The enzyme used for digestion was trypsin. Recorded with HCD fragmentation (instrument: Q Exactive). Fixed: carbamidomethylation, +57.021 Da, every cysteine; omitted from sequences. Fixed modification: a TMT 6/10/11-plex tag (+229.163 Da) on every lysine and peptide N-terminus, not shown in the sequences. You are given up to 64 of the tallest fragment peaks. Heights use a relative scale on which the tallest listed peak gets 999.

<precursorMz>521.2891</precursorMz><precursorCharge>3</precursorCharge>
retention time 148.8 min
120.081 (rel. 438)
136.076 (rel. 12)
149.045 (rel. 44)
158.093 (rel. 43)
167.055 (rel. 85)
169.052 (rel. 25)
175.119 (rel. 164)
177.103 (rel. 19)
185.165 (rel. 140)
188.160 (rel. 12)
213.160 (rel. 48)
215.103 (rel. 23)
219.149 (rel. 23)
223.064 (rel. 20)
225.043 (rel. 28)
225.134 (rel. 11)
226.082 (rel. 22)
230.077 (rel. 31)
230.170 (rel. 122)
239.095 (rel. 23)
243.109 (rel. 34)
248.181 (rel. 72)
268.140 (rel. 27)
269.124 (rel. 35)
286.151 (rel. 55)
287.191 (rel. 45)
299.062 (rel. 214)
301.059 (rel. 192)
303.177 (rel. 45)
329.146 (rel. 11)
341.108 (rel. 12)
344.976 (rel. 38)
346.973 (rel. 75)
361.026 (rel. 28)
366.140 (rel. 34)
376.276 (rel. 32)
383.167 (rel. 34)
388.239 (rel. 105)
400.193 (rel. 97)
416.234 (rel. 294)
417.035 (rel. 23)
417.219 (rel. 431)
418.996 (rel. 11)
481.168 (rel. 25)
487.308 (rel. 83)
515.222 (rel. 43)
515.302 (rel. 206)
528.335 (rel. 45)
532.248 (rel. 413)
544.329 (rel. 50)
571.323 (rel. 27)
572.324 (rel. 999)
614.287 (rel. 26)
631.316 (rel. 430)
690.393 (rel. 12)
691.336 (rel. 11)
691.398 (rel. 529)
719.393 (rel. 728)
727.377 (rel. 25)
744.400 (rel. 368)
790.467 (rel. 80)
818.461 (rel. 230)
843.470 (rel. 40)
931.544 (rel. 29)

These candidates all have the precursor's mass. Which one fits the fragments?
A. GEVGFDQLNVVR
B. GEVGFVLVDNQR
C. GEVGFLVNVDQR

Candidate B: GEVGFVLVDNQR. Tally of matched b and y ions: 8 for A, 14 for B and 10 for C.

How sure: 99%
Fragment ions: {"immonium F": 120.081, "y1-17": 158.093, "y1": 175.119, "internal-VL-28": 185.165, "internal-VL": 213.160, "internal-VD": 215.103, "internal-DN": 230.077, "intact tag": 230.170, "internal-NQ": 243.109, "y2-17": 286.151, "b1": 287.191, "y2": 303.177, "internal-VDN": 329.146, "a2": 388.239, "y3-17": 400.193, "b2": 416.234, "y3": 417.219, "a3": 487.308, "y4-17": 515.222, "b3": 515.302, "y4": 532.248, "a4": 544.329, "b4": 572.324, "y5-17": 614.287, "y5": 631.316, "a5": 691.398, "b5": 719.393, "y6-17": 727.377, "y6": 744.400, "a6": 790.467, "b6": 818.461, "y7": 843.470, "b7": 931.544}